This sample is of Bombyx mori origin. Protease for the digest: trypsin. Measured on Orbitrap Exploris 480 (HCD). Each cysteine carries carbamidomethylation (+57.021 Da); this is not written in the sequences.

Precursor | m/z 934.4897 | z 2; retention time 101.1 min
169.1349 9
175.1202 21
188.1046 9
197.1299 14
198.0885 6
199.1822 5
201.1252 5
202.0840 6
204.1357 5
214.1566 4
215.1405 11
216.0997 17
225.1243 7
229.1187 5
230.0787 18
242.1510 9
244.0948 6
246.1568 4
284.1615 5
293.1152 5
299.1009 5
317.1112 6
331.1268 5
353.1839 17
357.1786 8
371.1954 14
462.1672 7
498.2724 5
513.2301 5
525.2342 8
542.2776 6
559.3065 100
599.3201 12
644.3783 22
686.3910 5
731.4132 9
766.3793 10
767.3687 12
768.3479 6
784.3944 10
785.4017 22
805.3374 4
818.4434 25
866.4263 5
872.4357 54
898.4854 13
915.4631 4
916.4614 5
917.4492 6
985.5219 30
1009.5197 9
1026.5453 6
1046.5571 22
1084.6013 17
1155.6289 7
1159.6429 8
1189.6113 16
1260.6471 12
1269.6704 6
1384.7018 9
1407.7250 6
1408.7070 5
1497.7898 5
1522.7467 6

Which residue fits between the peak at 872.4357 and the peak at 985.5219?
The gap comes to 113.0862. The residue that fits is leucine or isoleucine (L/I), residue mass 113.0841.

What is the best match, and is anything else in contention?
EIQLDNAVLPTDPGMVR (0.99)

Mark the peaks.
m/z 175.1202: y1
m/z 201.1252: int. LD-CO
m/z 214.1566: int. IQ-CO
m/z 215.1405: a2
m/z 225.1243: b2-H2O
m/z 229.1187: int. LD
m/z 242.1510: int. IQ
m/z 353.1839: b3-H2O
m/z 357.1786: int. QLD
m/z 371.1954: b3
m/z 542.2776: y5-NH3
m/z 559.3065: y5
m/z 766.3793: b7-H2O
m/z 767.3687: b7-NH3
m/z 784.3944: b7
m/z 866.4263: b8-NH3
m/z 872.4357: y8
m/z 985.5219: y9
m/z 1084.6013: y10
m/z 1155.6289: y11
m/z 1269.6704: y12
m/z 1384.7018: y13
m/z 1497.7898: y14
Probably mixed in: NDSPVYEYDVESNELIDSSPTSIAR [z=3] - b2 230.0787, y2 246.1568, b3 317.1112, y6 644.3783, y7 731.4132, b7 805.3374, y8 818.4434, y10 1046.5571, y11 1159.6429